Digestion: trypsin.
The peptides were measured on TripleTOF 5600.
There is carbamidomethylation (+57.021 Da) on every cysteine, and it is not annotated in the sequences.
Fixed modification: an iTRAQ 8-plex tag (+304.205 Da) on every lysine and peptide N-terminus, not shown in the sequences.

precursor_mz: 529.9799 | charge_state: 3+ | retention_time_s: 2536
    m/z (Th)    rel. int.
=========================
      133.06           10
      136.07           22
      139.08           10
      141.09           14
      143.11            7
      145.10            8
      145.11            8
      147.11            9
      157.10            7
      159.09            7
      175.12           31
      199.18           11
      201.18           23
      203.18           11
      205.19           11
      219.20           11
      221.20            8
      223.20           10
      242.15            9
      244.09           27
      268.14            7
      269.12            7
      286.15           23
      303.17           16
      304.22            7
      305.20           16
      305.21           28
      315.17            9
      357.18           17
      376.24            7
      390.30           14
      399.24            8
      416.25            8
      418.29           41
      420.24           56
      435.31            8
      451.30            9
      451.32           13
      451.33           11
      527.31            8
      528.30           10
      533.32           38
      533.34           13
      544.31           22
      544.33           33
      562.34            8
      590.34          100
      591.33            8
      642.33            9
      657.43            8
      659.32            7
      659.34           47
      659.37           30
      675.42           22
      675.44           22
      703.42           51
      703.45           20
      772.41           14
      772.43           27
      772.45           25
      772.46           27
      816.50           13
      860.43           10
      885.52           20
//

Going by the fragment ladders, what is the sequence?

With a charge of 3+, the precursor at m/z 529.9799 amounts to 1586.918 Da as a neutral molecule.

From the C-terminus, the y series, with water plus one proton (19.018) as its origin:
y1 175.12: +156.10 = R
y? 544.31: +369.19 = a gap of unknown composition
y? 659.34: +115.03 = D
y? 772.43: +113.09 = L/I
y? 885.52: +113.09 = L/I
Interval from the last y ion to the full peptide (MH+): 702.41 = a gap of unknown composition

b ladder from the N-terminus, baseline proton = 1.007:
b1 418.29: +417.28 = L/I with the terminal +304.21
b2 533.32: +115.03 = D
b3 590.34: +57.02 = G
b4 703.42: +113.08 = L/I
b5 816.50: +113.08 = L/I

Combined: LDGLLLD[gap 369.19]R. These steps give only the mass of each gap. L stands for leucine or isoleucine, which have the same mass.

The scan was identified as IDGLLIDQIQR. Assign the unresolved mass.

The gap of 369.19 is QIQ, calculated 369.201.
Total: 1586.930 Da calculated, 1586.918 Da from the precursor.

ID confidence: 0.99
Matched peaks: 590.34 = b3+ | 703.42 = b4+ | 659.34 = y5+ | 418.29 = b1+ | 533.32 = b2+ | 175.12 = y1+ | 772.43 = y6+ | 286.15 = y2-NH3+ | 544.31 = y4+ | 885.52 = y7+ | 390.30 = a1+ | 816.50 = b5+ | 528.30 = y9++ | 562.34 = a3+